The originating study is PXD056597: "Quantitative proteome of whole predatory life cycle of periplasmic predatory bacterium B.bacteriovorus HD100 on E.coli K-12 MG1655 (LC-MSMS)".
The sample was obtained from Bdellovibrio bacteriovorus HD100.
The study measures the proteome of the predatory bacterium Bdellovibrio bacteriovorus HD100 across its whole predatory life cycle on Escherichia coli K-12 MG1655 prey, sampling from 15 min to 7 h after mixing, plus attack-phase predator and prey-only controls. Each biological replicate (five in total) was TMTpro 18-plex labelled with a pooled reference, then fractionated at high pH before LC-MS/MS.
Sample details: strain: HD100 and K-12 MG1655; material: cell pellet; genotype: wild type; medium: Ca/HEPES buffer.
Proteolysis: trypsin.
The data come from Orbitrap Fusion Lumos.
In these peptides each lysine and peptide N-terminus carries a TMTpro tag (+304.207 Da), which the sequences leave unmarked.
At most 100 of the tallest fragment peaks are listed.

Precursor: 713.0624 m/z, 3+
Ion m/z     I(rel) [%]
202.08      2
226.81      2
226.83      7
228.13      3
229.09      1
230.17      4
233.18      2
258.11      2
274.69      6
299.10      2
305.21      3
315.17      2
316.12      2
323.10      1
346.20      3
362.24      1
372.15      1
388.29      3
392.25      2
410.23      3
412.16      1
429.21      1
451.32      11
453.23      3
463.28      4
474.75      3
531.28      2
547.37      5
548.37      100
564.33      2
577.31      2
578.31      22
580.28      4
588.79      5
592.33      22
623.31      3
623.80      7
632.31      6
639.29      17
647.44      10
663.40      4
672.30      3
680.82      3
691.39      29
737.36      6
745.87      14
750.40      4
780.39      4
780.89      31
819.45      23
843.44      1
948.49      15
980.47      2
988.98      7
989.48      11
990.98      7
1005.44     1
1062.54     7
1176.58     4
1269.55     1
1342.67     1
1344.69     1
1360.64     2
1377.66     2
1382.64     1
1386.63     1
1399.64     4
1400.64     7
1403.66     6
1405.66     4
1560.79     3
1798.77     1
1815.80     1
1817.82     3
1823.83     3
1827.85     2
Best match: GTEVQENNSNLVPK (0.99)
Chemical formula: C79[13C]14H155N21[15N]4O31; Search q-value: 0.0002; Protein: Uncharacterized protein (Bd1584, Q6MMP2)
Peak labels: 451.32 y1, 548.37 y2, 274.69 y2++, 647.44 y3, 362.24 b1, 463.28 b2, 592.33 b3, 691.39 b4, 819.45 b5, 948.49 b6, 1062.54 b7, 1176.58 b8, 1377.66 b10, 1360.64 b10-NH3, 564.33 a3, 663.40 a4, 202.08 int NS, 228.13 int VQ, 229.09 int NN, 258.11 int QE, 315.17 int SNL, 316.12 int NNS, 372.15 int QEN, 429.21 int NSNL, 305.21 intact tag